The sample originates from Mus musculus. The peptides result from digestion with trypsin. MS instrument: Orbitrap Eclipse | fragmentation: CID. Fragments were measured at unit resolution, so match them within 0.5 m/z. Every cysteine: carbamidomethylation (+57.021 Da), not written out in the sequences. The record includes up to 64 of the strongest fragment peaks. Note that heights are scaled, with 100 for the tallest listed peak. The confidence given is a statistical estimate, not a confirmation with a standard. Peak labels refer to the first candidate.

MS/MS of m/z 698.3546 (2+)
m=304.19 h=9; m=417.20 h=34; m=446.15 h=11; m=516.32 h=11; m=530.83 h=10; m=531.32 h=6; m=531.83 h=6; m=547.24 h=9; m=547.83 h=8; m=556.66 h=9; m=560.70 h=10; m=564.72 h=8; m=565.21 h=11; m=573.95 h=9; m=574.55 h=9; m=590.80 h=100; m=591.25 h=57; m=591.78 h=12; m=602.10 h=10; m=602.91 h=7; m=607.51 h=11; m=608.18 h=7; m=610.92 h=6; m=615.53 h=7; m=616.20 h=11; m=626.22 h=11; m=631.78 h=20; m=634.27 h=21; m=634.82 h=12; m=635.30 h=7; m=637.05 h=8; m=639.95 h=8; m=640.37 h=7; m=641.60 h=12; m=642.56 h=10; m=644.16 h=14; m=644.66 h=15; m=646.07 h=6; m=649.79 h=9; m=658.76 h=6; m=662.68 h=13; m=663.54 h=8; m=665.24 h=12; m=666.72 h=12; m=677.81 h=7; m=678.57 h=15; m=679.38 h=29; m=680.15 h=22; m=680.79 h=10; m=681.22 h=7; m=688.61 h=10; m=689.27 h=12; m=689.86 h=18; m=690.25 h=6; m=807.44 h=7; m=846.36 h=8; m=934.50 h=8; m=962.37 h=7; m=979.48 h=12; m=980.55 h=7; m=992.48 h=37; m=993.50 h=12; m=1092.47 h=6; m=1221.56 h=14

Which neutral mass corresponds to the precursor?
That works out to 1394.695 Da: (m/z − 1.00728) × 2.

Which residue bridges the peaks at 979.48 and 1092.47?
With a residue mass of 113.08, leucine or isoleucine (L/I) matches the gap of 112.99.

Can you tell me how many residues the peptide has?
12 residues in total.

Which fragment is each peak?
992.48  y8
417.20  y3
679.38  y5
634.27  y10(2+)
1221.56  b11
979.48  b9
689.27  parent-H2O(2+)
993.50  y8 13C
516.32  y4
560.70  y9(2+)
304.19  y2
807.44  y6
980.55  b9 13C
962.37  b9-NH3
1092.47  b10

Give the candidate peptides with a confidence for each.
AGFQGQQYVLER 0.99

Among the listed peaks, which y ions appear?
y2, y3, y4, y5, y6, y8, y9 and y10.